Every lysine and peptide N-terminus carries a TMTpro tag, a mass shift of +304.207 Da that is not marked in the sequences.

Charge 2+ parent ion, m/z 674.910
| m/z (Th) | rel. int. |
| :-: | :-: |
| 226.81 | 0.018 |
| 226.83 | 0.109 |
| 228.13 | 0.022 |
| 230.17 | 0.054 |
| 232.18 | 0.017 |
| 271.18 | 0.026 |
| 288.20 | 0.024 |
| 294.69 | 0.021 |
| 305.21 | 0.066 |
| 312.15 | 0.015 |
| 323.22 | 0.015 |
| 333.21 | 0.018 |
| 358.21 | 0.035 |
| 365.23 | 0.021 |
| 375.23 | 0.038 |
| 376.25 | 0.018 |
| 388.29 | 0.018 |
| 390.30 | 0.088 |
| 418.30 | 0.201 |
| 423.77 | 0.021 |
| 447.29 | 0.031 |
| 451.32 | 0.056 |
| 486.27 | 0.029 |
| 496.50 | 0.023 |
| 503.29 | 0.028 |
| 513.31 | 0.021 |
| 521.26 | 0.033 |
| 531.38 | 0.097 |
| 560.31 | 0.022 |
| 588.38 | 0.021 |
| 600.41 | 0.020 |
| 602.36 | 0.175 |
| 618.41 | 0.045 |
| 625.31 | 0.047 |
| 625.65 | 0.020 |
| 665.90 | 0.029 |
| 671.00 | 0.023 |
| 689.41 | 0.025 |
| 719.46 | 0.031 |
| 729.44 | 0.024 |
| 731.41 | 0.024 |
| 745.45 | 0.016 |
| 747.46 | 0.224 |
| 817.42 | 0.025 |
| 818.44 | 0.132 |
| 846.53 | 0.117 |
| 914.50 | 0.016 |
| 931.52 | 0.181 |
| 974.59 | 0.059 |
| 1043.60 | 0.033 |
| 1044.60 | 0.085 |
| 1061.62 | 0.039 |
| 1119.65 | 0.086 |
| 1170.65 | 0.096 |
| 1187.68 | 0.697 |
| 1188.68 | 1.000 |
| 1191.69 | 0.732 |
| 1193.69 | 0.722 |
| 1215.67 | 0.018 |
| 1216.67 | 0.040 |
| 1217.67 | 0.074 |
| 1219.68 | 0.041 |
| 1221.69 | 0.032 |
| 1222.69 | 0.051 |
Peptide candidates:
1. LISEVQSLR: 99%
Mods: only the fixed ones
Explained intensity: 29%
Bonds covered: 7 of 8
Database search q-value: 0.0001
Source protein: UDP-N-acetylglucosamine--N-acetylmuramyl-(pentapeptide) pyrophosphoryl-undecaprenol N-acetylglucosamine transferase (murG, Q6MIG1)
Organism: Bdellovibrio bacteriovorus
Stretches of unproven order: L8-R9
Assignments: {"271.18": "y2-NH3", "288.20": "y2", "305.21": "intact tag", "358.21": "y3-NH3", "375.23": "y3", "390.30": "a1", "418.30": "b1", "486.27": "y4-NH3", "503.29": "y4", "531.38": "b2", "600.41": "b3-H2O", "602.36": "y5", "618.41": "b3", "665.90": "prec-H2O²⁺", "719.46": "a4", "729.44": "b4-H2O", "731.41": "y6", "747.46": "b4", "818.44": "y7", "846.53": "b5", "914.50": "y8-NH3", "931.52": "y8", "974.59": "b6", "1043.60": "b7-H2O", "1061.62": "b7"}

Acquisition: Sample: Bdellovibrio bacteriovorus HD100. Conditions of this sample: strain: HD100 and K-12 MG1655; material: cell pellet; genotype: wild type; medium: Ca/HEPES buffer. Proteolysis was carried out with trypsin. Measurements were performed with Orbitrap Fusion Lumos as the instrument.